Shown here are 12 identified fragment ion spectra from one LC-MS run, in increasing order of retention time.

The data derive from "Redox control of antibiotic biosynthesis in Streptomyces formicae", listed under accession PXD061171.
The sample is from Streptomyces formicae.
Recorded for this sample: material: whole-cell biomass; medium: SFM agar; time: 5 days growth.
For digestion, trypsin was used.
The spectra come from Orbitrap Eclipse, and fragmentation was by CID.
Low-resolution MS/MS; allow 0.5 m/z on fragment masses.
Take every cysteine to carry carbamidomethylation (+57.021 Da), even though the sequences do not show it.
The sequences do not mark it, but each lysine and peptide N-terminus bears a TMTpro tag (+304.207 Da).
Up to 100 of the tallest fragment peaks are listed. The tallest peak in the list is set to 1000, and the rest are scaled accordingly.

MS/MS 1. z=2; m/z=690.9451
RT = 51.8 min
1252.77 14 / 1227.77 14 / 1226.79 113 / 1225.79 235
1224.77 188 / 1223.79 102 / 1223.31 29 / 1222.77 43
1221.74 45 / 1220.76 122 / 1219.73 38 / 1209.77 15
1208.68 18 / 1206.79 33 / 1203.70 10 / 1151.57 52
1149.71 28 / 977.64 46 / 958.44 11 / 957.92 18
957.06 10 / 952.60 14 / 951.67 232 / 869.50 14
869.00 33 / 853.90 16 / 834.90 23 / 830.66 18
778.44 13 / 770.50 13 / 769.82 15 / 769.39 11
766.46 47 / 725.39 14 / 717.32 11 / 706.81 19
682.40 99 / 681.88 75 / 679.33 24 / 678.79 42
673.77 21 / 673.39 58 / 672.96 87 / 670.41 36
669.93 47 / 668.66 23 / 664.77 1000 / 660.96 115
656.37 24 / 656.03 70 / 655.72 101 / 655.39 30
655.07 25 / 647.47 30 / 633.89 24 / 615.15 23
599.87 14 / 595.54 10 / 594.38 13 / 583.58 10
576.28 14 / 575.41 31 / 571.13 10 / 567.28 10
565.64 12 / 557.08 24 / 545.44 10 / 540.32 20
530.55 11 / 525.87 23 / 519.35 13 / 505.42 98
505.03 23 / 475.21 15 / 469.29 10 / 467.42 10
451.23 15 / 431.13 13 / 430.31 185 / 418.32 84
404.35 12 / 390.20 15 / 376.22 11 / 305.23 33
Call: VKDVVGR 90%
Peak identities: 430.31 = y4, 431.13 = y4 isotope, 951.67 = b3, 952.60 = b3 isotope, 977.64 = y6, 1149.71 = b5, 1206.79 = b6

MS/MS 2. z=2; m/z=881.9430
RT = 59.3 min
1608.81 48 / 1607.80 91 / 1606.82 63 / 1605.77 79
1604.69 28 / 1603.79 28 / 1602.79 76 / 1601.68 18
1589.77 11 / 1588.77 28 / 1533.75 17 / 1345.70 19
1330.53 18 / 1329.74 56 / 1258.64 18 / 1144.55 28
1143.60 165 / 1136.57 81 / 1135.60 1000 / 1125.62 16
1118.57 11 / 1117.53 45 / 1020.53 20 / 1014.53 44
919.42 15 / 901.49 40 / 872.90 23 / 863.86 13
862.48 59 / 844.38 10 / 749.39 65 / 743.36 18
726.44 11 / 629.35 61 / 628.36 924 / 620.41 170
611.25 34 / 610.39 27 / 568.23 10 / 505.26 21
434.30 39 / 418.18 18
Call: EADELGTDPIGGER 99%
Peak identities: 434.30 = b1, 505.26 = b2, 610.39 = y6-H2O, 611.25 = y6-NH3, 620.41 = b3, 628.36 = y6, 629.35 = y6 isotope, 749.39 = b4, 862.48 = b5, 872.90 = precursor-H2O 2+, 1014.53 = y10, 1020.53 = b7, 1117.53 = b8-H2O, 1125.62 = y11-H2O, 1135.60 = b8, 1136.57 = b8 isotope, 1143.60 = y11, 1144.55 = y11 isotope, 1329.74 = y13, 1345.70 = b10, 1588.77 = b13, 1589.77 = b13 isotope

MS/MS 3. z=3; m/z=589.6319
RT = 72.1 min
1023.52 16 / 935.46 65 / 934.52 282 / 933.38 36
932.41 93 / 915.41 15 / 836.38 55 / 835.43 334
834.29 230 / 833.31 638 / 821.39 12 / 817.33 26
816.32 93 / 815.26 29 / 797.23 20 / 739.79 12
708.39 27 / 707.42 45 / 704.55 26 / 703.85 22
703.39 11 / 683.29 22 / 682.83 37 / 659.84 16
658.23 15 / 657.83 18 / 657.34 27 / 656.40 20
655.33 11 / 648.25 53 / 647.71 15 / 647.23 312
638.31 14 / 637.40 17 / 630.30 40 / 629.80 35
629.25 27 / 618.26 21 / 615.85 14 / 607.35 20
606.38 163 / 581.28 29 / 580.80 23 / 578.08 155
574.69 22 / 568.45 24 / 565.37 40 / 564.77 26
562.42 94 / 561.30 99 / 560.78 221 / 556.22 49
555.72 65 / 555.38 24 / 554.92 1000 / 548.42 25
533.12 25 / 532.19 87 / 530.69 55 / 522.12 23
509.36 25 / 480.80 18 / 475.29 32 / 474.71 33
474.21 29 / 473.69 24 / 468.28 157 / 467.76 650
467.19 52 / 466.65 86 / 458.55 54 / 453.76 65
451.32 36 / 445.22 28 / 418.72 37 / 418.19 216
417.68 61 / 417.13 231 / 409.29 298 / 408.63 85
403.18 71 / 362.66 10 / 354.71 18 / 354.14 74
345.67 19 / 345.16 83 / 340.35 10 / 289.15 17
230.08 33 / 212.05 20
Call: LGMTQVWDENNR 99%
Peak identities: 403.18 = y3, 408.63 = y6-NH3 2+ or y6-H2O 2+, 417.13 = y6 2+, 466.65 = y7 2+, 467.76 = b6 2+, 475.29 = b2, 530.69 = y8 2+, 532.19 = y4, 533.12 = y4 isotope, 560.78 = b7 2+, 581.28 = y9 2+, 606.38 = b3, 607.35 = b3 isotope, 618.26 = b8 2+, 629.25 = y5-H2O, 647.23 = y5, 682.83 = b9 2+, 707.42 = b4, 708.39 = b4 isotope, 816.32 = y6-NH3, 833.31 = y6, 834.29 = y6 isotope, 835.43 = b5, 836.38 = b5 isotope, 932.41 = y7, 933.38 = y7 isotope, 934.52 = b6, 935.46 = b6 isotope

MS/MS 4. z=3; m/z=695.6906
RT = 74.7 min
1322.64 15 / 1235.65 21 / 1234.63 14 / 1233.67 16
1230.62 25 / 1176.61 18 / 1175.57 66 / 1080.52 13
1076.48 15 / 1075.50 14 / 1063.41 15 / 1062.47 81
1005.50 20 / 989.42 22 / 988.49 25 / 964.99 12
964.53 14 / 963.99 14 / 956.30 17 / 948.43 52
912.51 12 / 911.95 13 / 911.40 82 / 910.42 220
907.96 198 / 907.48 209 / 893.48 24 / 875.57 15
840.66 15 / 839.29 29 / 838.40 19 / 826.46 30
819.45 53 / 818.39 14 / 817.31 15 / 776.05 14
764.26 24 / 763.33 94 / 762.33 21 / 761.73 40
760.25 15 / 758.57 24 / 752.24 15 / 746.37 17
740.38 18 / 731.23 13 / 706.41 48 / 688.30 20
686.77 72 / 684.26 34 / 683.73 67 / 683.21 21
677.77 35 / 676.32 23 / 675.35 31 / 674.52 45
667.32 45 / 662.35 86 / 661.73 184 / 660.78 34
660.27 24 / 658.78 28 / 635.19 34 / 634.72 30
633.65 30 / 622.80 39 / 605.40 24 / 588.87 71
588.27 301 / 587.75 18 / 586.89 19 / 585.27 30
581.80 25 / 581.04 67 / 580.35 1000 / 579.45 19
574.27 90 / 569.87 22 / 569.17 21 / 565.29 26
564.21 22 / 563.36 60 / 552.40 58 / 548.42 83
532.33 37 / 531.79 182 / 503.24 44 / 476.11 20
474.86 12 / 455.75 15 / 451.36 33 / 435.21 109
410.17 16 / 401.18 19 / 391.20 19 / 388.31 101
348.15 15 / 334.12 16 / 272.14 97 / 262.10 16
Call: ANDTIEGGIFAEQYPR 99%
Peak identities: 272.14 = y2, 435.21 = y3, 531.79 = b8 2+ or y9-H2O 2+, 563.36 = y4, 564.21 = y4 isotope, 569.17 = y10 2+, 588.27 = b9 2+, 605.40 = b3, 661.73 = b10 2+, 706.41 = b4, 763.33 = y6, 764.26 = y6 isotope, 819.45 = b5, 893.48 = y7-NH3, 907.48 = b14 2+, 910.42 = y7, 911.40 = y7 isotope, 948.43 = b6, 988.49 = b7-NH3, 1062.47 = b8, 1063.41 = b8 isotope, 1080.52 = y9, 1175.57 = b9, 1176.61 = b9 isotope

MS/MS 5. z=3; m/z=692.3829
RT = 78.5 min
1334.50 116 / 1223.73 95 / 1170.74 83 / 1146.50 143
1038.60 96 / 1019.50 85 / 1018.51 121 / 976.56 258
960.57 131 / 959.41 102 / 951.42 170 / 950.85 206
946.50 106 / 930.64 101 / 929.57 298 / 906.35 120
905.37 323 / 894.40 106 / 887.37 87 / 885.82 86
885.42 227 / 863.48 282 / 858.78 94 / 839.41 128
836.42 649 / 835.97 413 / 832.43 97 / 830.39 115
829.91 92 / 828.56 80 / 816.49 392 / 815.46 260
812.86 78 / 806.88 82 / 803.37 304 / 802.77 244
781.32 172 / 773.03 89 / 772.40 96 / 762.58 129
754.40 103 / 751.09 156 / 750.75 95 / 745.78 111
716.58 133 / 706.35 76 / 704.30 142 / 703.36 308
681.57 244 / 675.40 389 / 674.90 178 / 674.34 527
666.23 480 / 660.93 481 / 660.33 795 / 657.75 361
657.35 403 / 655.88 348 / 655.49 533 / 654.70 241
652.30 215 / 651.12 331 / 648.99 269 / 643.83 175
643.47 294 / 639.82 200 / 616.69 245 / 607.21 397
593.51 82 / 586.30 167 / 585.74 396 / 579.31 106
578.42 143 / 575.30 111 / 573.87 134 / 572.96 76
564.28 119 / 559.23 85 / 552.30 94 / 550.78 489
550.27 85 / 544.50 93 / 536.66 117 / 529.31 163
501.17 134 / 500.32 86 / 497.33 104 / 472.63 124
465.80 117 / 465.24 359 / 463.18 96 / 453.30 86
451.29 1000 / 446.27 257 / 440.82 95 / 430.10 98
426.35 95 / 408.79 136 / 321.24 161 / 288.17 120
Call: GAVGGGLIQLDSGAESALR 90%
Peak identities: 288.17 = y2, 446.27 = y4, 453.30 = y9 2+, 529.31 = b9 2+, 573.87 = y11 2+, 575.30 = y5, 585.74 = b10 2+, 643.47 = b11 2+, 703.36 = y7 or b6, 751.09 = b14 2+, 772.40 = y16 2+ or y8-H2O, 812.86 = y17-H2O 2+, 815.46 = b15 2+, 816.49 = b7, 894.40 = b17 2+, 905.37 = y9, 906.35 = y9 isotope, 929.57 = b8, 930.64 = b8 isotope, 1018.51 = y10, 1019.50 = y10 isotope, 1146.50 = y11, 1170.74 = b10

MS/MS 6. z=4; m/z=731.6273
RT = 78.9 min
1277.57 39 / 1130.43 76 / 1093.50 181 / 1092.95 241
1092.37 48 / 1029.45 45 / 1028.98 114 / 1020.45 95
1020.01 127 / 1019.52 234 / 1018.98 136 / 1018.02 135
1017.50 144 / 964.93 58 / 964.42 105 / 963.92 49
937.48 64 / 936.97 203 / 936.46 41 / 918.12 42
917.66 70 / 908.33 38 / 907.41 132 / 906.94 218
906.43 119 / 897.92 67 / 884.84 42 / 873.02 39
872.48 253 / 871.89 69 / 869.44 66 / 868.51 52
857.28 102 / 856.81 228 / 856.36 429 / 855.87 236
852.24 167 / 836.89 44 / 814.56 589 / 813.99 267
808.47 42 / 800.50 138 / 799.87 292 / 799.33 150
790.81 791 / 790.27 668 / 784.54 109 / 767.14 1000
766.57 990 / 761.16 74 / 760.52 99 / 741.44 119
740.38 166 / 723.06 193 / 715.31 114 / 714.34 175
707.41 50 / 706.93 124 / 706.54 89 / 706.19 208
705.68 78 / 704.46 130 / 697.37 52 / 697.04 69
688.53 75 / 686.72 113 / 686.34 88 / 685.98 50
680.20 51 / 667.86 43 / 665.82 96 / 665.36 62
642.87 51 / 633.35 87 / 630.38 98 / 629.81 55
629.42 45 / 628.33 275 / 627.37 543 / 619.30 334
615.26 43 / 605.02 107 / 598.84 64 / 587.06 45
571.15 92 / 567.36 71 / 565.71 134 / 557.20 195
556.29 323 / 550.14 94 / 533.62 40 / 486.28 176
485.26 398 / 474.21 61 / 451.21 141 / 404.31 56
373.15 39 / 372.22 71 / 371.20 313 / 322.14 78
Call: ALIDAGGHDQEWLTDEQLAANPVR 90%
Peak identities: 371.20 = y3, 372.22 = y3 isotope, 485.26 = y4, 486.28 = y4 isotope, 556.29 = y5, 627.37 = y6, 628.33 = y6 isotope, 706.54 = b11 2+, 740.38 = y7, 799.87 = b12 2+, 856.36 = b13 2+, 868.51 = y8, 906.94 = b14 2+, 964.42 = b15 2+, 1019.52 = b16-H2O 2+, 1028.98 = b16 2+, 1092.95 = b17 2+

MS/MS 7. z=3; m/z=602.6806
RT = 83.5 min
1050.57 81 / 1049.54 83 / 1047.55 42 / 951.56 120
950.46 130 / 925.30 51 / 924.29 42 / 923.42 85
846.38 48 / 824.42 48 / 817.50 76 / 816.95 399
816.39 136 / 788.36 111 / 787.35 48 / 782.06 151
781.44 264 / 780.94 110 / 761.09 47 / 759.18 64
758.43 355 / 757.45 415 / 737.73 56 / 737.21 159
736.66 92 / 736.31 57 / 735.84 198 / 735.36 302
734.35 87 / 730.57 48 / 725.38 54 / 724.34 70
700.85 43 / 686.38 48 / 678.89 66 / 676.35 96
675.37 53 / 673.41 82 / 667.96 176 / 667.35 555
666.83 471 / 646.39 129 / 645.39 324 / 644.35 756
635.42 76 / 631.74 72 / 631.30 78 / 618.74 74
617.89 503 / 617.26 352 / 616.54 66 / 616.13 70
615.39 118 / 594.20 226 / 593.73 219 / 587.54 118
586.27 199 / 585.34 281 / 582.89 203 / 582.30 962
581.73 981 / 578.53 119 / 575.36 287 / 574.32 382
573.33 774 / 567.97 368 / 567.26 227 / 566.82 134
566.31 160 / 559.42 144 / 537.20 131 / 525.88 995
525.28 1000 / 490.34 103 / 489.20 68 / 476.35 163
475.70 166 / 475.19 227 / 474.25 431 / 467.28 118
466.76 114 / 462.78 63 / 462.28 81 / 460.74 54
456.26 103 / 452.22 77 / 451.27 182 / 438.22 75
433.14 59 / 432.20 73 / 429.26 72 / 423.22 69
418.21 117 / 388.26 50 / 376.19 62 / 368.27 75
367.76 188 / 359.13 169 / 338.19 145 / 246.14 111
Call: TATGVTDVLAVDLAR 99%
Peak identities: 246.14 = y2, 359.13 = y3, 456.26 = y4-H2O, 474.25 = y4, 475.70 = b7 2+, 525.28 = b8 2+, 537.20 = y10 2+, 573.33 = y5, 574.32 = y5 isotope, 578.53 = b3, 581.73 = b9 2+, 617.26 = b10 2+ or b4-H2O, 635.42 = b4, 644.35 = y6, 645.39 = y6 isotope, 667.35 = b11 2+, 700.85 = y14 2+, 724.34 = b12 2+, 734.35 = b5, 757.45 = y7, 780.94 = b13 2+, 816.95 = b14 2+, 950.46 = b7, 1049.54 = b8

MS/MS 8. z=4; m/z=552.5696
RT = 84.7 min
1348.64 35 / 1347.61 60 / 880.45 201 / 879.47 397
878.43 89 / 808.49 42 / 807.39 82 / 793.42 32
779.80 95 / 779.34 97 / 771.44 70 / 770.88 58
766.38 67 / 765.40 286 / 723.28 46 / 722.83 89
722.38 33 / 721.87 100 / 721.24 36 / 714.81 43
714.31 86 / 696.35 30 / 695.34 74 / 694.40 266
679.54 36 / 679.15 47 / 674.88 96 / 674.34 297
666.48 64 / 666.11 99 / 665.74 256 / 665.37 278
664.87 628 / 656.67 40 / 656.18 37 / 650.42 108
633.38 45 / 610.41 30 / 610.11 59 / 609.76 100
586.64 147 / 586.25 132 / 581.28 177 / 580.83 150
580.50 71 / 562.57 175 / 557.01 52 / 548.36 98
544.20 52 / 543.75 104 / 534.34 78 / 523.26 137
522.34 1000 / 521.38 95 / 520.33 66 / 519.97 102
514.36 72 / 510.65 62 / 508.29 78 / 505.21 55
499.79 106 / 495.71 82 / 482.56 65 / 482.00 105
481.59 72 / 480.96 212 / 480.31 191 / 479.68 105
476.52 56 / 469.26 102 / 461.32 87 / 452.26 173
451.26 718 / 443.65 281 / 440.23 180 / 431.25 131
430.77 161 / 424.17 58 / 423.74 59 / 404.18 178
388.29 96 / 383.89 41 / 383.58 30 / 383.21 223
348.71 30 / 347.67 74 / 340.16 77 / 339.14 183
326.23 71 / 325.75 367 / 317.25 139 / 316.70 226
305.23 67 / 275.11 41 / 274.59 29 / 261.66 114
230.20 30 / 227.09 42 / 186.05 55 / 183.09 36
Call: EFLANPELEPLQAK 99%
Peak identities: 261.66 = y2 2+, 325.75 = y3 2+, 430.77 = y5 2+, 451.26 = y1, 452.26 = y1 isotope, 522.34 = y2, 523.26 = y2 isotope, 544.20 = b7-H2O 2+, 548.36 = precursor-H2O 4+, 581.28 = b2, 609.76 = b8 2+, 633.38 = y3-NH3, 650.42 = y3, 664.87 = y9 2+, 674.34 = b9 2+, 694.40 = b3, 695.34 = b3 isotope, 721.87 = y10 2+, 765.40 = b4, 766.38 = b4 isotope, 779.34 = b11 2+, 879.47 = b5, 880.45 = b5 isotope, 1347.61 = b9, 1348.64 = b9 isotope

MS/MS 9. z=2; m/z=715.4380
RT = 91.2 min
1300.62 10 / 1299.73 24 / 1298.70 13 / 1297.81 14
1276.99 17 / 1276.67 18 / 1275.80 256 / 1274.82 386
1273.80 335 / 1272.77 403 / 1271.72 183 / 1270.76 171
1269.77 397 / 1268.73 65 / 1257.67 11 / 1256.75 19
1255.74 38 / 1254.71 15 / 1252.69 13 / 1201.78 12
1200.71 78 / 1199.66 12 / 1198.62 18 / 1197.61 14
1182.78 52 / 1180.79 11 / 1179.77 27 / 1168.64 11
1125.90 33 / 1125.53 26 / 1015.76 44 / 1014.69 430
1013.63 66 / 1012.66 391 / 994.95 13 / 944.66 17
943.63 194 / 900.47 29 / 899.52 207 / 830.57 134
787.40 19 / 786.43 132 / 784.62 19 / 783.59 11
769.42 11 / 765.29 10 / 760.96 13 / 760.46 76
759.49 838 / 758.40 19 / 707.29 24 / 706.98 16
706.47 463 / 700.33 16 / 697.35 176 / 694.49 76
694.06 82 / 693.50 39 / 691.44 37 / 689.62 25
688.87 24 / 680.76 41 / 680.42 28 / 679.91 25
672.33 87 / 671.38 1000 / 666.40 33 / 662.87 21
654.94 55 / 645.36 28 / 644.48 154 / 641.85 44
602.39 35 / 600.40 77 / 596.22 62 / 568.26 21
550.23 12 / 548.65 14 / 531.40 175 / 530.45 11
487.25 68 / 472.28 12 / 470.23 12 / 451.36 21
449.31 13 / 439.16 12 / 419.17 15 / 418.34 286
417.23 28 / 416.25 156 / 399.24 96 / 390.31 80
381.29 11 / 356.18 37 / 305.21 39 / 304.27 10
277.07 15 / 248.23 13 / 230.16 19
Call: LLLDALAPGSR 99%
Peak identities: 390.31 = a1, 399.24 = y4-NH3, 416.25 = y4, 417.23 = y4 isotope, 418.34 = b1, 419.17 = b1 isotope, 487.25 = y5, 531.40 = b2, 600.40 = y6, 644.48 = b3, 645.36 = b3 isotope, 671.38 = y7, 672.33 = y7 isotope, 706.47 = precursor-H2O 2+, 759.49 = b4, 760.46 = b4 isotope, 786.43 = y8, 787.40 = y8 isotope, 830.57 = b5, 899.52 = y9, 900.47 = y9 isotope, 943.63 = b6, 944.66 = b6 isotope, 1012.66 = y10, 1013.63 = y10 isotope, 1014.69 = b7, 1015.76 = b7 isotope, 1255.74 = b10, 1256.75 = b10 isotope

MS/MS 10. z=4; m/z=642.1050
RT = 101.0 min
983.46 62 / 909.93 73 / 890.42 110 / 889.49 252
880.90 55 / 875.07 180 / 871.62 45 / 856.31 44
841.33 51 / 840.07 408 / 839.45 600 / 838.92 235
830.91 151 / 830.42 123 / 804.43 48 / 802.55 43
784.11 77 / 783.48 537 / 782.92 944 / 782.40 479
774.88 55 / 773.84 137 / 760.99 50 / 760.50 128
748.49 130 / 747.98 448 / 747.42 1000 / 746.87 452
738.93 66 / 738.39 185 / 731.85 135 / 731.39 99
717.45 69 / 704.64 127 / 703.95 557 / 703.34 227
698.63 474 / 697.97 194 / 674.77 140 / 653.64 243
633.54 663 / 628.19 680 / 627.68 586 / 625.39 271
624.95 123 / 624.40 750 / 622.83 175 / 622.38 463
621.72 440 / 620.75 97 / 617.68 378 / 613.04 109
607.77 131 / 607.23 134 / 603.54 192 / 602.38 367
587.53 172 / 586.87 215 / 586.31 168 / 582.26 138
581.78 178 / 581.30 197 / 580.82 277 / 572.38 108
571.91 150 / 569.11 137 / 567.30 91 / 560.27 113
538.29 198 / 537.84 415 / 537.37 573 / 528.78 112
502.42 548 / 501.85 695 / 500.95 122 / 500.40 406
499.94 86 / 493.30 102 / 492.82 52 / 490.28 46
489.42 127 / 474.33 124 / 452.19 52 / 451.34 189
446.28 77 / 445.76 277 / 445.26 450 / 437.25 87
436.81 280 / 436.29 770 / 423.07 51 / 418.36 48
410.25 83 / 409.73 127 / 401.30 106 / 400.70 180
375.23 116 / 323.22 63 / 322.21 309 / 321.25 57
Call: LAIDTALASYADLHGFGAVSLR 90%
Peak identities: 375.23 = y3, 418.36 = b1, 474.33 = y4, 489.42 = b2, 490.28 = b2 isotope, 586.31 = y11 2+, 602.38 = y6 or b3, 621.72 = y12 2+, 697.97 = b11 2+, 703.34 = y13 2+, 717.45 = b4, 746.87 = y14 2+, 782.40 = y15 2+, 838.92 = y16 2+, 889.49 = b6, 890.42 = b6 isotope

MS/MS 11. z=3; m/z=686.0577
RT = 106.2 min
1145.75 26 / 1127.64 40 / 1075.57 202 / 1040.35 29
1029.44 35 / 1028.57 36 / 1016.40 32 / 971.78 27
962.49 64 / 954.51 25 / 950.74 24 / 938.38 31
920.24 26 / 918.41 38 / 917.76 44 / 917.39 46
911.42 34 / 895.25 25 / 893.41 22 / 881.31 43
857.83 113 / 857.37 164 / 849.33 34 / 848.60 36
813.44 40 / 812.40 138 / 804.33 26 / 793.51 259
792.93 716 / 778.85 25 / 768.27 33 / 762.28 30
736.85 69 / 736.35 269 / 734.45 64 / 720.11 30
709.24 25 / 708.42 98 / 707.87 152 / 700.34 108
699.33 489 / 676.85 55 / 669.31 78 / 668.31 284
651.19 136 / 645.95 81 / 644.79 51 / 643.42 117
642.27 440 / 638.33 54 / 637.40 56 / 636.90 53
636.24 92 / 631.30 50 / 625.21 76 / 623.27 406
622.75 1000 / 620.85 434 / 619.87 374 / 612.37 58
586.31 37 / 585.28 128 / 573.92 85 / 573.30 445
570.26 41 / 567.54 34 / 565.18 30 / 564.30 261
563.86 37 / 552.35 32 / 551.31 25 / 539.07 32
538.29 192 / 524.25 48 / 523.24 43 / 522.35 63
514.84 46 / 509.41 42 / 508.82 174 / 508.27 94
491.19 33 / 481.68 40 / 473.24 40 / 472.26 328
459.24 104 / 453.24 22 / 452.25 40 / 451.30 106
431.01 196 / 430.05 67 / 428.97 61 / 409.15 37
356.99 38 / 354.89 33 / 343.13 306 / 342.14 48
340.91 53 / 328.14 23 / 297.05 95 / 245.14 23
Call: GDIDVIVEVIGGIEPAR 99%
Peak identities: 343.13 = y3, 459.24 = b2-H2O, 472.26 = y4, 473.24 = y4 isotope, 508.82 = b7 2+, 564.30 = b8-H2O 2+, 570.26 = y11 2+, 573.30 = b8 2+, 585.28 = y5, 586.31 = y5 isotope, 622.75 = b9 2+, 642.27 = y6, 643.42 = y6 isotope, 699.33 = y7, 700.34 = y7 isotope, 707.87 = b11 2+, 736.35 = b12 2+, 792.93 = b13 2+, 804.33 = b5, 812.40 = y8, 813.44 = y8 isotope, 857.37 = b14 2+, 911.42 = y9, 917.39 = b6

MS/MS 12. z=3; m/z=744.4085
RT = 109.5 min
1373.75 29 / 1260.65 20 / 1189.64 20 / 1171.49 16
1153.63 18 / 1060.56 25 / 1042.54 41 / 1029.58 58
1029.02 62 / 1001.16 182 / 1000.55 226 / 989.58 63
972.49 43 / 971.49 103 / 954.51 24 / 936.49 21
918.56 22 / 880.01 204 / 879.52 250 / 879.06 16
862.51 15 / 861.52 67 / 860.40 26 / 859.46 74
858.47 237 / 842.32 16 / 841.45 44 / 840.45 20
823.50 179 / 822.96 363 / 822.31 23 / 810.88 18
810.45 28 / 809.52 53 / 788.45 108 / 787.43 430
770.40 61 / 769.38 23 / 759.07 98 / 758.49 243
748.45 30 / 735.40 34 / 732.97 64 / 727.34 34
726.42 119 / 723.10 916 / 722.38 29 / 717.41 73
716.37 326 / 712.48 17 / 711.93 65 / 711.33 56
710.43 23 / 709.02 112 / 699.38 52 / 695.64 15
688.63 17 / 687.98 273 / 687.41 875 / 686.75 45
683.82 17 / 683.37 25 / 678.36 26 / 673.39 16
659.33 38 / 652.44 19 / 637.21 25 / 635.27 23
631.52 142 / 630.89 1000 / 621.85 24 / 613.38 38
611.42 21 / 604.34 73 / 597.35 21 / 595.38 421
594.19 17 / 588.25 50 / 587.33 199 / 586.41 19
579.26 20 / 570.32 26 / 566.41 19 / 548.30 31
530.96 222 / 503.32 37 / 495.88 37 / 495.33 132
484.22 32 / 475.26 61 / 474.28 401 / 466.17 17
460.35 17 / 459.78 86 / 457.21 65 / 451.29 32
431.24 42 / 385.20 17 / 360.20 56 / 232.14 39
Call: CVALLGAAEAIAAELNQGR 99%
Peak identities: 232.14 = y2, 360.20 = y3, 457.21 = y4-NH3, 459.78 = b6 2+, 474.28 = y4, 475.26 = y4 isotope, 495.33 = b7 2+, 530.96 = b8 2+, 570.32 = y5-NH3, 587.33 = y5, 588.25 = y5 isotope, 595.38 = b9 2+, 630.89 = b10 2+, 635.27 = b3, 687.41 = b11 2+, 699.38 = y6-NH3, 716.37 = y6, 717.41 = y6 isotope, 723.10 = b12 2+, 748.45 = b4, 758.49 = b13 2+, 769.38 = y7-H2O, 770.40 = y7-NH3, 787.43 = y7, 788.45 = y7 isotope, 822.96 = b14 2+, 841.45 = y8-NH3, 842.32 = y8-NH3 isotope, 858.47 = y8, 859.46 = y8 isotope, 861.52 = b5, 862.51 = b5 isotope, 879.52 = b15 2+, 918.56 = b6, 936.49 = b16 2+, 954.51 = y9-NH3, 971.49 = y9, 972.49 = y9 isotope, 989.58 = b7, 1000.55 = b17 2+, 1029.02 = b18 2+, 1042.54 = y10, 1060.56 = b8, 1189.64 = b9, 1260.65 = b10, 1373.75 = b11